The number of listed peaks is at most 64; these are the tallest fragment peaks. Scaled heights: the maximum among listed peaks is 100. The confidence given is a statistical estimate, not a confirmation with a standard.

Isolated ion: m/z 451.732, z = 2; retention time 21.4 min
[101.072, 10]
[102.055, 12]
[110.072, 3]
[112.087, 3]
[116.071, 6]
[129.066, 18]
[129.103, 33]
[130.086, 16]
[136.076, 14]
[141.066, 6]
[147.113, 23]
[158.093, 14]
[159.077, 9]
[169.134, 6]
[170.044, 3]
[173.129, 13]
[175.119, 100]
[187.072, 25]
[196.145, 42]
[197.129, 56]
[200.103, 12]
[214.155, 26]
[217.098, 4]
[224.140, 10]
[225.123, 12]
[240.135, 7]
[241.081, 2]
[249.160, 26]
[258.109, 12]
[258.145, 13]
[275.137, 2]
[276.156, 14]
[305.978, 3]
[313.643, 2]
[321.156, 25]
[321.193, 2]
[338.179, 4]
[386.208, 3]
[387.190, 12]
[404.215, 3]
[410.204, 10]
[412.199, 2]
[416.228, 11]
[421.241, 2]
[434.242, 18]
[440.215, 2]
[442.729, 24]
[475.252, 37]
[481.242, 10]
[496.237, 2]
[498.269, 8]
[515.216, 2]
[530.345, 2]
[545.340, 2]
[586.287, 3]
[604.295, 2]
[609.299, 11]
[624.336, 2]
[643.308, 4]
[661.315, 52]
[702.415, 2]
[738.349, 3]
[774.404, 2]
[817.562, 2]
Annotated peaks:
  147.113 y1 +K
  276.156 y2 +E
  404.215 y3 +Q
  475.252 y4 +A
  604.295 y5 +E
  661.315 y6 +G
  774.404 y7 +I
  129.103 y1-H2O
  130.086 y1-NH3
  258.145 y2-H2O
  386.208 y3-H2O
  387.190 y3-NH3
  586.287 y5-H2O
  643.308 y6-H2O
  224.140 b2-H2O
  225.123 b2-NH3
  410.204 b4-H2O
  481.242 b5-H2O
  609.299 b6-H2O
  738.349 b7-H2O
  101.072 a1
  214.155 a2
  442.729 precursor-H2O^2+
  258.109 int GEA
  102.055 immonium E
Top candidate: QIGEAQEK
Certainty: 0.99
PTMs: none
Molecular formula: C37H63N11O15
Bonds covered: 7 of 7
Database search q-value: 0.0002
Order not fixed by the main ion series: none

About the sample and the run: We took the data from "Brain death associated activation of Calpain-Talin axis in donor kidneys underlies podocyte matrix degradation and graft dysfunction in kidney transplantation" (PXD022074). The sample derives from Homo sapiens. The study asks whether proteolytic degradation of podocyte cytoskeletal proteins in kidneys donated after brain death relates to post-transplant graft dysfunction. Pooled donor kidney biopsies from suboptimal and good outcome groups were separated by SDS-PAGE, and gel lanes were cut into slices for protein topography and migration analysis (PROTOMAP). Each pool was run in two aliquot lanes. Sample details: run type: fraction series; material: kidney cortex biopsy, pooled; fraction: gel slice 16. Proteins were proteolysed with trypsin. The instrument in this experiment was Q Exactive HF.